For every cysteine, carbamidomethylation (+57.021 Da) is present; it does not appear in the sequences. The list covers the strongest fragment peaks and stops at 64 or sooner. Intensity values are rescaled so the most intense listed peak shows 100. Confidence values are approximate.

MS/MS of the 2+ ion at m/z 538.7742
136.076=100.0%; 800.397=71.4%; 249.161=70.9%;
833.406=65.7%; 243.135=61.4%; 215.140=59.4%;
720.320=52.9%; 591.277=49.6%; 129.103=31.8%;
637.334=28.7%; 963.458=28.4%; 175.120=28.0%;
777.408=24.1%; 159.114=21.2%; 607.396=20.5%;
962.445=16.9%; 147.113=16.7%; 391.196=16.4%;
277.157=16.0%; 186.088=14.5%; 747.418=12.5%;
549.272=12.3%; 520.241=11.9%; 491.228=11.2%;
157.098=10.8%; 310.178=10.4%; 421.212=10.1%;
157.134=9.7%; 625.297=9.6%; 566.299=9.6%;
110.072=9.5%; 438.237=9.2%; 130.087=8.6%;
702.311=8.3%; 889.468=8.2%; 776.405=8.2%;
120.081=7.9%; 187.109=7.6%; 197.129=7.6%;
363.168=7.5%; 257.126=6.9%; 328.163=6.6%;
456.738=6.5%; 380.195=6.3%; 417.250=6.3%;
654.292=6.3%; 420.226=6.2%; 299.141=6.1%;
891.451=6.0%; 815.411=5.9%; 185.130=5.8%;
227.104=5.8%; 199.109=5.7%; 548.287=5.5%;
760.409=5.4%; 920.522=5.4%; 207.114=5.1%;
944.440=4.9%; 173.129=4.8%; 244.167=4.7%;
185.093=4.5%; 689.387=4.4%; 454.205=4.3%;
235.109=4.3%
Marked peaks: [(129.103, "y1-H2O"), (130.087, "y1-NH3"), (136.076, "Y immonium"), (147.113, "y1"), (249.161, "a2"), (277.157, "b2"), (310.178, "y2"), (328.163, "int AQQ"), (363.168, "int YAQ"), (420.226, "y3-H2O"), (421.212, "y3-NH3"), (438.237, "y3"), (491.228, "int YAQQ"), (548.287, "y4-H2O"), (549.272, "y4-NH3"), (566.299, "y4"), (637.334, "y5"), (800.397, "y6"), (963.458, "y7")]
Proposed peptide: LYYAQQYK [confident, 99%]
Modified residues: none
Elemental formula: C52H73N11O14
Mass error: +0.0 ppm
Source protein: Albumin (ALB, A0A6J2DJK1)
Protein's organism: Zalophus californianus
Precursor neutral mass: 1075.534 Da
Termini: one end was not made by the enzyme
Stretches of unproven order: none

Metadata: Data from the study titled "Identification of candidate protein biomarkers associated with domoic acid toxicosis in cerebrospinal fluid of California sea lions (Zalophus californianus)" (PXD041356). Material from Zalophus californianus was analysed. Proteomics of cerebrospinal fluid from stranded California sea lions to find candidate biomarkers of domoic acid toxicosis. Animals were grouped as acute toxicosis (n=8), chronic toxicosis (n=19) or no toxicosis (n=13), with 40 post-mortem CSF samples analysed label-free. Conditions of this sample: material: cerebrospinal fluid; setting: stranded animals in rehabilitation, collected post-mortem. The digestion used trypsin. These spectra were measured on Orbitrap Fusion Lumos.